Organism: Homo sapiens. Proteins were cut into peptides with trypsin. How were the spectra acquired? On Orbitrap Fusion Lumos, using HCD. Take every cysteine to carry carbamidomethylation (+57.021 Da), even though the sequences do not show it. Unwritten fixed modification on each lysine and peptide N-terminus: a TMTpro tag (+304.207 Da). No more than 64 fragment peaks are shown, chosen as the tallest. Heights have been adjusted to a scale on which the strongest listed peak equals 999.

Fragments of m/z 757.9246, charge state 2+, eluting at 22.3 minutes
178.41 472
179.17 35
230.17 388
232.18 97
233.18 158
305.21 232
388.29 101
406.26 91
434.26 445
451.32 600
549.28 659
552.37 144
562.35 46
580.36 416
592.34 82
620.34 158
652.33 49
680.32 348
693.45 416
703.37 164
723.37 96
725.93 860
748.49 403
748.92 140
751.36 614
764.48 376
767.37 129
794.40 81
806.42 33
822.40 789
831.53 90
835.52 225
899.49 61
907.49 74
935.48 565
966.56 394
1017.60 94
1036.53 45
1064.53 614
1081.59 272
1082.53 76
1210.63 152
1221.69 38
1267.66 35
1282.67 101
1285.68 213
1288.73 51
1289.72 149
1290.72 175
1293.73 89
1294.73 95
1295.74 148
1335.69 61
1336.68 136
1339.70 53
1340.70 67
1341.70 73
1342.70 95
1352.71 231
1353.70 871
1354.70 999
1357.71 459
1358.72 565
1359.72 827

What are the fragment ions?
305.21: intact tag; 406.26: a1; 434.26: b1; 451.32: y1; 549.28: b2; 562.35: y2-H2O; 580.36: y2; 652.33: a3; 680.32: b3; 693.45: y3; 723.37: a4; 748.92: p-H2O^2; 751.36: b4; 764.48: y4; 794.40: a5; 822.40: b5; 835.52: y5; 907.49: a6; 935.48: b6; 966.56: y6; 1036.53: a7; 1064.53: b7; 1081.59: y7

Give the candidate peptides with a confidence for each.
EDMAALEK
Match confidence: high
Not ruled out: none close

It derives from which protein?
Tubulin alpha-1A chain (TUBA1A, Q71U36), residues 423 to 430 (other genes whose proteins hold it: 3).

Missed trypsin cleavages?
None present.

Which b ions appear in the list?
b1, b2, b3, b4, b5, b6 and b7.